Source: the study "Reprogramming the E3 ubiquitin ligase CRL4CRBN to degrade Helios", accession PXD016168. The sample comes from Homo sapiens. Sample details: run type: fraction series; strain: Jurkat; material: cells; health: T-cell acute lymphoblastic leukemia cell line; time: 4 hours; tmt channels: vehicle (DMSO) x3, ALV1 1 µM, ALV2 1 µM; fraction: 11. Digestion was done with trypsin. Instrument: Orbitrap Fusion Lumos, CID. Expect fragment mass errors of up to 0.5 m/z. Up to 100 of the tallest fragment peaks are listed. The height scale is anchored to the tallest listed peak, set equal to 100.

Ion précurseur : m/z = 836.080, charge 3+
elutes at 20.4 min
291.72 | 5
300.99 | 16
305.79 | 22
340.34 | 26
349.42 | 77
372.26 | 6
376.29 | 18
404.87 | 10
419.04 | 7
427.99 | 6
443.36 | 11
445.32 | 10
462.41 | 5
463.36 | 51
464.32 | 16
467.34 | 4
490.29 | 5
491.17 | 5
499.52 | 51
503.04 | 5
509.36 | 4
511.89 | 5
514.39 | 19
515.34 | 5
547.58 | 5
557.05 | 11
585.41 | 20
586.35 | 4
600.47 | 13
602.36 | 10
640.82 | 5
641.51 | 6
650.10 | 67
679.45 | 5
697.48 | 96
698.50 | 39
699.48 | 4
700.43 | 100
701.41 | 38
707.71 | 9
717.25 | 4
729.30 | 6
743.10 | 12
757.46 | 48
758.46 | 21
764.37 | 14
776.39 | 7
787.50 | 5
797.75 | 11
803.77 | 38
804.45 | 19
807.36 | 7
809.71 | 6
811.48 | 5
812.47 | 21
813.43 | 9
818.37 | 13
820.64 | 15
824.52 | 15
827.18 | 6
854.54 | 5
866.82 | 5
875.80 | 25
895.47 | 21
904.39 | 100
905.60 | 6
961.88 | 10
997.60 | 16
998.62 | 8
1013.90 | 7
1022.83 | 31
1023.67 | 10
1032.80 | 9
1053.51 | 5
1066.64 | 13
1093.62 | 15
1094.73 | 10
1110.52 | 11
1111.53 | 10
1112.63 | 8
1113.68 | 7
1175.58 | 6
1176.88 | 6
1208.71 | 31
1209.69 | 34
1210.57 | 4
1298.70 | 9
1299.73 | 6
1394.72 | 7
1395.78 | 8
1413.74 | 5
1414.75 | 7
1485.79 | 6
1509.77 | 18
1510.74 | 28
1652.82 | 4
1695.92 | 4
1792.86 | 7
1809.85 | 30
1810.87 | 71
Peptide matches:
1) [+229.1629]-AAAAADGPPAADGEDGQDPHSK[+229.1629]	99%
Modified residues: a TMT 6/10/11-plex tag on the N-terminus and a TMT 6/10/11-plex tag on K22; Formula: C99[13C]8H166N28[15N]2O39; Bond coverage: 17 of 21; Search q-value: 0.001; Source protein: Thioredoxin domain-containing protein 5 (TXNDC5, Q8NBS9); Residues: 42-63; Precursor neutral mass: 2505.218 Da; Peptide ends: one end was not made by the enzyme
Peak annotations: y3^2 = 300.99 | y4^2 = 349.42 | b2 = 372.26 | y1 = 376.29 | b3 = 443.36 | y2-18 = 445.32 | y2 = 463.36 | y2+i = 464.32 | y7^2 = 499.52 | b4 = 514.39 | b4+i = 515.34 | b11^2 = 547.58 | y8^2 = 557.05 | b5 = 585.41 | b5+i = 586.35 | y3 = 600.47 | y10^2 = 650.10 | y4-18 = 679.45 | y4 = 697.48 | y4+i = 698.50 | b6 = 700.43 | b6+i = 701.41 | y11^2 = 707.71 | y12^2 = 743.10 | b7 = 757.46 | b7+i = 758.46 | y5 = 812.47 | y5+i = 813.43 | y14^2 = 827.18 | b8 = 854.54 | y15^2 = 875.80 | y16^2 = 904.39 | y17^2 = 961.88 | y7 = 997.60 | y7+i = 998.62 | b20^2 = 1022.83 | y19^2 = 1032.80 | b11 = 1093.62 | b11+i = 1094.73 | b12 = 1208.71 | y10 = 1298.70 | y10+i = 1299.73 | b14 = 1394.72 | y11 = 1413.74 | b15 = 1509.77 | y14 = 1652.82 | b18-17 = 1792.86 | b18 = 1809.85